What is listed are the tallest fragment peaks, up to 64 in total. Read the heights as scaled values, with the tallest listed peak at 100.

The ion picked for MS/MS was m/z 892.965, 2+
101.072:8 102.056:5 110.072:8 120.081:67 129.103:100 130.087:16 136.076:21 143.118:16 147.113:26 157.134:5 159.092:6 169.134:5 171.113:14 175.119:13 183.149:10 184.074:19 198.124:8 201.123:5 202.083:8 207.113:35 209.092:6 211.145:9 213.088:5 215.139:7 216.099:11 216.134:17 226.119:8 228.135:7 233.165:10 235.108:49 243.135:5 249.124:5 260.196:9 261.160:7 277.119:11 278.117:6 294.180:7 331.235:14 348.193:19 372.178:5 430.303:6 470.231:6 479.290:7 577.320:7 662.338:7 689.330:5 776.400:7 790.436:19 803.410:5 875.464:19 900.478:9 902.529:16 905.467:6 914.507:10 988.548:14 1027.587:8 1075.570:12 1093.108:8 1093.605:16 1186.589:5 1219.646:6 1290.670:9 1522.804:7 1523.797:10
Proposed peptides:
  SFLFSQGLDGRPWFK - 99%
Modifications: none
Chemical formula: C86H121N21O21
Theoretical neutral mass: 1783.9046 Da
Matched intensity: 47%
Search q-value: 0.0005
Protein: Glutamate carboxypeptidase (NCU03108, Q7SFY6)
Protein positions: 735-749
Protein's organism: Neurospora crassa
Neutral mass: 1783.915 Da
Fragment matches:
147.113: y1
294.180: y2
577.320: y4
790.436: y6
905.467: y7
1075.570: y9
1290.670: y11
235.108: b2
348.193: b3
129.103: y1-18
130.087: y1-17
1186.589: y10-17
207.113: a2
101.072: immonium Q
120.081: immonium F
159.092: immonium W

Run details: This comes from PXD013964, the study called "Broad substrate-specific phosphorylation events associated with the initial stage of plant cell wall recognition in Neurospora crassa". Source species: Neurospora crassa. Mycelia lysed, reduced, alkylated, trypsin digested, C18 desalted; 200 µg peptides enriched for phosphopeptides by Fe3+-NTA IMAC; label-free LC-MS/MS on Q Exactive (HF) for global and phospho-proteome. Recorded for this sample: strain: FGSC 2489; genotype: wild type; medium: Vogel's salts, pre-grown on 2% sucrose; treatment: D-galacturonic acid + L-rhamnose; dose: 1 mM each; time: 2 minute. Protease for the digest: trypsin.